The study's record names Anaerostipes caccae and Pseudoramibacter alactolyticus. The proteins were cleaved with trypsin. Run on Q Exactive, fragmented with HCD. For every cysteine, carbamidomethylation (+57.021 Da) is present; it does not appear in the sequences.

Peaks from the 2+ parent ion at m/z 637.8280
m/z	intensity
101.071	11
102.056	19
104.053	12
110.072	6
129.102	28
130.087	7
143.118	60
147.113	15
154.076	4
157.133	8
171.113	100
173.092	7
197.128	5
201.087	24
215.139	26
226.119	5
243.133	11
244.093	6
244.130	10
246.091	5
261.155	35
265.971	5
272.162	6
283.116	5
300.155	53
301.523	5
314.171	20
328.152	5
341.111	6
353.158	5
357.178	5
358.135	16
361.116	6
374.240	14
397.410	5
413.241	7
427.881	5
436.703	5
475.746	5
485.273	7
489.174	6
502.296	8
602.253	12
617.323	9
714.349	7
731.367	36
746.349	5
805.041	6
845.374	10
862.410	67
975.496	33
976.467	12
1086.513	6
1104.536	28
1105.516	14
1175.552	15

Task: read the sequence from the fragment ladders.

From precursor m/z 637.8280 and charge 2+, the neutral mass comes to 1273.641 Da.

y series, read from the C-terminus, starting from water plus a proton (19.018):
y1 147.113: +128.095 = K
y2 261.155: +114.042 = N
y3 374.240: +113.085 = L/I
y4 502.296: +128.056 = Q
y5 617.323: +115.027 = D
y6 731.367: +114.044 = N
y7 862.410: +131.043 = M
y8 975.496: +113.086 = L/I
y9 1104.536: +129.040 = E
Final y -> MH+: 170.11 = a gap that fits A + V, or G + L/I (order open)

Reading from the N-terminal end, the b series starts at a proton (1.007):
b2 171.113: +170.106 = a gap that fits A + V, or G + L/I (order open)
b3 300.155: +129.042 = E
b4 413.241: +113.086 = L/I

What the steps support is <170.106>ELMNDQLNK; they leave the rest open. Any L could be I.

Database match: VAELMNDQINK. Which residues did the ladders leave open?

Gap 170.106 -> VA (170.106)
Calculated mass 1273.634 Da; observed 1273.641 Da.

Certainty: almost certain, 99%
Interpreted peaks:
imm(Q)	101.071
imm(E)	102.056
imm(M)	104.053
y1-H2O+	129.102
y1-NH3+	130.087
a2+	143.118
y1+	147.113
b2+	171.113
internal AE-CO	173.092
internal AE	201.087
internal EL-CO	215.139
internal EL	243.133
internal DQ	244.093
y2-NH3+	244.130
internal MN	246.091
y2+	261.155
a3+	272.162
b3+	300.155
internal AEL	314.171
y6-H2O++	357.178
internal NDQ	358.135
internal MND	361.116
y3+	374.240
b4+	413.241
y4-NH3+	485.273
internal MNDQ	489.174
y4+	502.296
y5+	617.323
y6-NH3+	714.349
y6+	731.367
y7-NH3+	845.374
y7+	862.410
y8+	975.496
y9-H2O+	1086.513
y9+	1104.536